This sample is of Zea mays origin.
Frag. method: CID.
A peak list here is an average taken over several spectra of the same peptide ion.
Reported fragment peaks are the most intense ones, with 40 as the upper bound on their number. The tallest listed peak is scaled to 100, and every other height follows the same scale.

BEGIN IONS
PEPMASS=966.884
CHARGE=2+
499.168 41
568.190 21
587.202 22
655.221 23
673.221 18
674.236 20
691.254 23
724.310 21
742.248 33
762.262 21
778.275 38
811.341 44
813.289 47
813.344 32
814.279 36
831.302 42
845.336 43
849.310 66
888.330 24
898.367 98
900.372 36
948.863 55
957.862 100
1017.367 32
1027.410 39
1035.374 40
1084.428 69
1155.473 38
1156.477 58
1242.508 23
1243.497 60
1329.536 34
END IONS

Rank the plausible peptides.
{"ENEGSSSSAGESSSM[+15.9949]DIDK": "near certain"}

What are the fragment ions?
* 724.310 = y6
* 811.341 = y7
* 898.367 = y8
* 1027.410 = y9
* 1084.428 = y10
* 1155.473 = y11
* 1242.508 = y12
* 1329.536 = y13
* 845.336 = y17²⁺
* 691.254 = b7
* 778.275 = b8
* 849.310 = b9
* 1035.374 = b11
* 813.344 = y17-CH4SO²⁺
* 499.168 = b5-H2O
* 831.302 = b9-H2O
* 888.330 = b10-H2O
* 1017.367 = b11-H2O
* 957.862 = precursor-H2O²⁺

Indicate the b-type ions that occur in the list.
b7, b8, b9 and b11.

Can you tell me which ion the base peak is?
It is precursor-H2O²⁺ at m/z 957.862: the whole peptide after loss of water.

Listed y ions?
y6, y7, y8, y9, y10, y11, y12, y13 and y17.